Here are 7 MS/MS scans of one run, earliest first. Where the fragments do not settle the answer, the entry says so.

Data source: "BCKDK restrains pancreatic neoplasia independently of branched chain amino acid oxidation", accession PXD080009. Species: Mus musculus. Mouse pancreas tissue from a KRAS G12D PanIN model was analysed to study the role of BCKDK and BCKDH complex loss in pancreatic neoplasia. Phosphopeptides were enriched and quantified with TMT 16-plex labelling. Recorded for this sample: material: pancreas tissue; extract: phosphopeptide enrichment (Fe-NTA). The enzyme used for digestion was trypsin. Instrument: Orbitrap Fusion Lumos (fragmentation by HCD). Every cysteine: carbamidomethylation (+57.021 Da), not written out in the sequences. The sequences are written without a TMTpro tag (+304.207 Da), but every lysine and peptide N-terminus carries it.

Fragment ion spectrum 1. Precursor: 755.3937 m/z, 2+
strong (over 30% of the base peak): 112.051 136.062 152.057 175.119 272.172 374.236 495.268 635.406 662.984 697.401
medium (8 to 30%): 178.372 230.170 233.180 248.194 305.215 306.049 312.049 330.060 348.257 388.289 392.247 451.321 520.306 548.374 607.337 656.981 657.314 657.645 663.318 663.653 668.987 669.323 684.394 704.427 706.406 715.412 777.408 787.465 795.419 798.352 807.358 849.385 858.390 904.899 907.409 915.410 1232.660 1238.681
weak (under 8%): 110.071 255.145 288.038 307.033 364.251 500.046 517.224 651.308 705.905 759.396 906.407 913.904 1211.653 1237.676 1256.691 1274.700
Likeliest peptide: SQSTS[Phospho]PSK (probable)
Share of listed intensity explained: 18%
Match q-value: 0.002
From protein: Splicing factor, suppressor of white-apricot homolog (Sfswap, Q3USH5)
Order not fixed by the main ion series: T4-S5, P6-S7
Annotation: 451.321 y1, 635.406 y3, 392.247 b1, 520.306 b2, 607.337 b3, 704.427 y4-H3PO4, 777.408 b5-H3PO4, 364.251 a1, 706.406 prec-H3PO4 2+, 305.215 tag ion

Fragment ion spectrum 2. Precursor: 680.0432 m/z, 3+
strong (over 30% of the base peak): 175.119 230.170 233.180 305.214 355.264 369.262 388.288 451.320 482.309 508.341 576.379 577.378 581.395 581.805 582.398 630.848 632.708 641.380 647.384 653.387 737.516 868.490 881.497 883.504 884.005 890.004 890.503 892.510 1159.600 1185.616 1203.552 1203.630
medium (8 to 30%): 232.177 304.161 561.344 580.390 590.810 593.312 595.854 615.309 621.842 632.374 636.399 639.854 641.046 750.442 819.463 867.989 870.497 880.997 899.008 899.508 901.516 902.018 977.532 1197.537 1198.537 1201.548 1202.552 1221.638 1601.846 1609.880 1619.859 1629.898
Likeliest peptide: KPEGTS[Phospho]NQGK (secure)
Share of listed intensity explained: 27%
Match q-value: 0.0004
From protein: Ribosome-binding protein 1 (Rrbp1, Q99PL5)
Order not fixed by the main ion series: P2-E3, G4-T5
Annotation: 451.320 y1, 508.341 y2, 636.399 y3, 750.442 y4, 737.516 b1, 369.262 b1 2+, 482.309 b3 2+, 561.344 b5 2+, 819.463 y5-H3PO4, 977.532 y7-H3PO4, 1203.630 y9-H3PO4, 595.854 b6-H3PO4 2+, 647.384 prec-H3PO4 3+, 305.214 tag ion

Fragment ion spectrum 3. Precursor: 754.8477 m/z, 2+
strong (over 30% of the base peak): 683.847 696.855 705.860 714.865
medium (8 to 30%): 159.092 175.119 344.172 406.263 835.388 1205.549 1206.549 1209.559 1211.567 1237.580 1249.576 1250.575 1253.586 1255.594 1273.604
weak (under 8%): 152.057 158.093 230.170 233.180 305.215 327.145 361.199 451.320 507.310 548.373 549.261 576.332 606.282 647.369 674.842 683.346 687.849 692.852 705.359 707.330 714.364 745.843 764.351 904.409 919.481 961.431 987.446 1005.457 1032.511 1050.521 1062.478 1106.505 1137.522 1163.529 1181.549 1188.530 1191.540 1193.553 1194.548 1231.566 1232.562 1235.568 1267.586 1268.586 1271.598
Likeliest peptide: TTS[Phospho]AGTGGMWR (secure)
Share of listed intensity explained: 35%
Order not fixed by the main ion series: G8-M9
Annotation: 175.119 y1, 361.199 y2, 549.261 y4, 606.282 y5, 707.330 y6, 764.351 y7, 835.388 y8, 406.263 b1, 507.310 b2, 158.093 y1-NH3, 344.172 y2-NH3, 904.409 y9-H3PO4, 1005.457 y10-H3PO4, 576.332 b3-H3PO4, 647.369 b4-H3PO4, 919.481 b8-H3PO4, 1050.521 b9-H3PO4, 705.860 prec-H3PO4 2+, 745.843 prec-H2O 2+, 159.092 W immonium, 305.215 tag ion

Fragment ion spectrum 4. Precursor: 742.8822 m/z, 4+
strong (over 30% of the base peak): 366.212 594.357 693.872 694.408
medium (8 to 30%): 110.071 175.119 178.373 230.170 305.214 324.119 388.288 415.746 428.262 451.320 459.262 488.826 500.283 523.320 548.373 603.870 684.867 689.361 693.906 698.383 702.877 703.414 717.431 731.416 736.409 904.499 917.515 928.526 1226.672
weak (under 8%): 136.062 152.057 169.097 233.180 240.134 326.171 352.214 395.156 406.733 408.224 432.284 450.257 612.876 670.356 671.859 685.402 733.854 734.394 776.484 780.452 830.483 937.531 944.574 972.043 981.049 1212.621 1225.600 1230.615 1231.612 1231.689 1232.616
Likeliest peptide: FAAHVSPAQGS[Phospho]PKPAPAAS[Phospho]PGVR (favoured) or FAAHVS[Phospho]PAQGSPKPAPAAS[Phospho]PGVR (outside chance)
From protein: Transcription factor EB (Tfeb, Q9R210)
Annotation for the leading candidate: 175.119 y1, 428.262 y4, 523.320 b2, 594.357 b3, 731.416 b4, 366.212 b4 2+, 830.483 b5, 415.746 b5 2+, 917.515 b6, 459.262 b6 2+, 736.409 y8-H3PO4, 904.499 y10-H3PO4, 717.431 y12-H3PO4 2+, 450.257 b6-H2O 2+, 670.356 b11-H3PO4 2+, 240.134 internal APA, 408.224 internal PAPAA, 110.071 H immonium, 305.214 tag ion

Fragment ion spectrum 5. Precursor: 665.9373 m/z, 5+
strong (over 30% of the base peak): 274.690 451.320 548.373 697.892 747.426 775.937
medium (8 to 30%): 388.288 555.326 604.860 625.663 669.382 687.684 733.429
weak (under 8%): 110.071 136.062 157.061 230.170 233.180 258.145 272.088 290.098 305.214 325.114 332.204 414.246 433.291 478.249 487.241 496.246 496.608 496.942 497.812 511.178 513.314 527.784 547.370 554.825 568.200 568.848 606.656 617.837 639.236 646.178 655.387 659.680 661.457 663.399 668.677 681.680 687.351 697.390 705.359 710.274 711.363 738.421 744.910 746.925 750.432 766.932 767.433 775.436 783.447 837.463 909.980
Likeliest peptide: QKEDVEGVGTS[Phospho]DGEGAAGLSSDPK (favoured) or QKEDVEGVGT[Phospho]SDGEGAAGLSSDPK (outside chance)
From protein: Anaphase-promoting complex subunit CDC26 (Cdc26, Q99JP4)
Annotation for the leading candidate: 451.320 y1, 548.373 y2, 274.690 y2 2+, 663.399 y3, 332.204 y3 2+, 750.432 y4, 837.463 y5, 433.291 b2 2+, 497.812 b3 2+, 555.326 b4 2+, 604.860 b5 2+, 669.382 b6 2+, 697.892 b7 2+, 747.426 b8 2+, 775.937 b9 2+, 738.421 b8-H2O 2+, 766.932 b9-H2O 2+, 258.145 internal VGT, 272.088 internal SSD-H2O, 290.098 internal SSD, 305.214 tag ion, 767.433 b9-H2O 2+ iso1

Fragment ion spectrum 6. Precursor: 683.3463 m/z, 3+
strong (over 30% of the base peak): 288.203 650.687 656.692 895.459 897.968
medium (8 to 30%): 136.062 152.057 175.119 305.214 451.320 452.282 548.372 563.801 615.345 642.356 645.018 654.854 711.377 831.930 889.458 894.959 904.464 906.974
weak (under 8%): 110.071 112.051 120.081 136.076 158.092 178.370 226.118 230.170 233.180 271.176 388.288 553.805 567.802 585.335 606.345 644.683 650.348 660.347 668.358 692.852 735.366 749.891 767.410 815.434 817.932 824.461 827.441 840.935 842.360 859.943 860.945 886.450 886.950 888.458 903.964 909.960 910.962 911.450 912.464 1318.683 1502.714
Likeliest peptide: FYPNSGRLS[Phospho]GPAELR (secure)
Share of listed intensity explained: 52%
From protein: Melanoma inhibitory activity protein 2 (Mia2, Q91ZV0)
Order not fixed by the main ion series: P3-R7, L8-S9, P11-E13
Annotation: 175.119 y1, 288.203 y2, 585.335 y5, 642.356 y6, 452.282 b1, 615.345 b2, 563.801 b7 2+, 158.092 y1-NH3, 271.176 y2-NH3, 711.377 y7-H3PO4, 824.461 y8-H3PO4, 668.358 y13-H3PO4 2+, 749.891 y14-H3PO4 2+, 895.459 b5-H2O, 654.854 b9-H3PO4 2+, 767.410 b12-H3PO4 2+, 831.930 b13-H3PO4 2+, 650.687 prec-H3PO4 3+, 226.118 internal GPA, 120.081 F immonium, 136.076 Y immonium, 305.214 tag ion

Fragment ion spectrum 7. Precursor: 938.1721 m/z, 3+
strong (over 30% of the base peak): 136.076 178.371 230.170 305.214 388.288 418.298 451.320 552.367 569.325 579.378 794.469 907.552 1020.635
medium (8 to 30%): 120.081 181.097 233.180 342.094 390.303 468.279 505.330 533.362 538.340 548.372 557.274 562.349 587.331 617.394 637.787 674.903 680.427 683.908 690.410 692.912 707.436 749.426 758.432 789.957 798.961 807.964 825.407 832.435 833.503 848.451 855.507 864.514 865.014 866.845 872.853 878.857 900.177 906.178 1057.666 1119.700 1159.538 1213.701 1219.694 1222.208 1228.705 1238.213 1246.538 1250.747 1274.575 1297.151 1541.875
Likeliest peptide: ISS[Phospho]KS[Phospho]PGHMVILNQTK (probable)
Share of listed intensity explained: 36%
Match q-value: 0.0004
From protein: SAFB-like transcription modulator (Sltm, Q8CH25)
Order not fixed by the main ion series: S3-S5, P6-H8
Annotation: 451.320 y1, 552.367 y2, 680.427 y3, 794.469 y4, 907.552 y5, 1020.635 y6, 1119.700 y7, 1250.747 y8, 1541.875 y11, 418.298 b1, 505.330 b2, 587.331 b5-H3PO4 2+, 390.303 a1, 305.214 tag ion